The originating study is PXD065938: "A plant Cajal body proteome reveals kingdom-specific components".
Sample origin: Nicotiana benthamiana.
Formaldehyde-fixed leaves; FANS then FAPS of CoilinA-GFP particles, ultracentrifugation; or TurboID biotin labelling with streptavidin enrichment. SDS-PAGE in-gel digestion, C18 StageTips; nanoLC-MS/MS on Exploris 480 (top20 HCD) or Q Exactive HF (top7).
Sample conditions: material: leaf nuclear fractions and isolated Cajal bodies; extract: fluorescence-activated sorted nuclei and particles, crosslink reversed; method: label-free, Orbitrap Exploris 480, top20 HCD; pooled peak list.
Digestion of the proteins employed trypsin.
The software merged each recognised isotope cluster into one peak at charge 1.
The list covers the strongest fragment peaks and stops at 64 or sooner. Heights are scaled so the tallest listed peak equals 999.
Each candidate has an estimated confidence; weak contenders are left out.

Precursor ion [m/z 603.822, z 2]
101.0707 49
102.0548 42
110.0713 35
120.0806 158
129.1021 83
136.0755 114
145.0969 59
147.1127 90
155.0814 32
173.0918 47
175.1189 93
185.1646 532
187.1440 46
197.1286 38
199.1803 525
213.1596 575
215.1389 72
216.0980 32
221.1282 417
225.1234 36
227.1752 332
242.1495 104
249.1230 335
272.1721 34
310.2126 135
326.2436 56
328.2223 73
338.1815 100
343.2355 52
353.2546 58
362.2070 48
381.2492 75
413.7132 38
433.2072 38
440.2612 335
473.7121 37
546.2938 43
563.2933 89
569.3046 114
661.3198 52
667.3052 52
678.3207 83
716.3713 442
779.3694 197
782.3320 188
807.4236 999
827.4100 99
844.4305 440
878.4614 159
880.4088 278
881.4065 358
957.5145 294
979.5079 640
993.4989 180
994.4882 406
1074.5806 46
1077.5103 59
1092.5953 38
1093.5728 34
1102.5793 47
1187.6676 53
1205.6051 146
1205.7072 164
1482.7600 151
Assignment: IVIVDVDDYR [secure, 98%]
Modified residues: none
Formula: C54H87N13O18
Backbone bonds with an ion: 6 of 9
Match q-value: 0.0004
Neutral mass: 1205.629 Da
Interpreted peaks: b2 (213.1596), a2 (185.1646), y8 (994.4882), y7 (881.4065), y6 (782.3320), Imm-Y (136.0755), y2 (338.1815), y1 (175.1189), b3 (326.2436), y5 (667.3052)
Probable second peptide in the scan: TFIQFEPAPR (2+), giving b2 (249.1230), y2 (272.1721), b3 (362.2070), y4 (440.2612), y5 (569.3046), y6 (716.3713), y7 (844.4305), y8 (957.5145)